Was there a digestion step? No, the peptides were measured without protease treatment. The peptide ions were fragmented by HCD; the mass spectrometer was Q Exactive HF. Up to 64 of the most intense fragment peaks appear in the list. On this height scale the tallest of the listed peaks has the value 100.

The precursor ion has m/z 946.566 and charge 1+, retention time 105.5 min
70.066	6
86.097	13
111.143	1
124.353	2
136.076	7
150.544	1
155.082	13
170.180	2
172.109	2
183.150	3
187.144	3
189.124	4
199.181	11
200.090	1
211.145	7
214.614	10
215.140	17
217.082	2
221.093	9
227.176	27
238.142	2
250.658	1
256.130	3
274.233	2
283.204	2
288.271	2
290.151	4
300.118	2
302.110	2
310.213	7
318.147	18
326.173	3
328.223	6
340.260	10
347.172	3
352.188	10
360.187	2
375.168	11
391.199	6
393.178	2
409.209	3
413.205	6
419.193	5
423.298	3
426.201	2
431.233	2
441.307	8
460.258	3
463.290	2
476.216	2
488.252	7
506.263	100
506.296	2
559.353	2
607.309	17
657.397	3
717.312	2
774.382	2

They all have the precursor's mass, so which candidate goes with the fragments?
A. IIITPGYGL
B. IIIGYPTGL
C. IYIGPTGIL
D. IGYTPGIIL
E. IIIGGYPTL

Candidate A, IIITPGYGL. b and y ions matched: 8 for A, 5 for B, 0 for C, 0 for D and 3 for E.

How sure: confident, 99%
Interpreted peaks:
70.066 → imm. P
86.097 → imm. L/I
136.076 → imm. Y
155.082 → int(PG)
187.144 → int(IT-CO)
189.124 → y2
199.181 → a2
215.140 → int(IT)
221.093 → int(GY)
227.176 → b2
256.130 → int(TPG)
310.213 → int(IIT-H2O)
318.147 → int(PGY)
328.223 → int(IIT)
340.260 → b3
352.188 → y3
375.168 → int(PGYG)
391.199 → y4-H2O
409.209 → y4
419.193 → int(TPGY)
423.298 → b4-H2O
441.307 → b4
506.263 → y5
607.309 → y6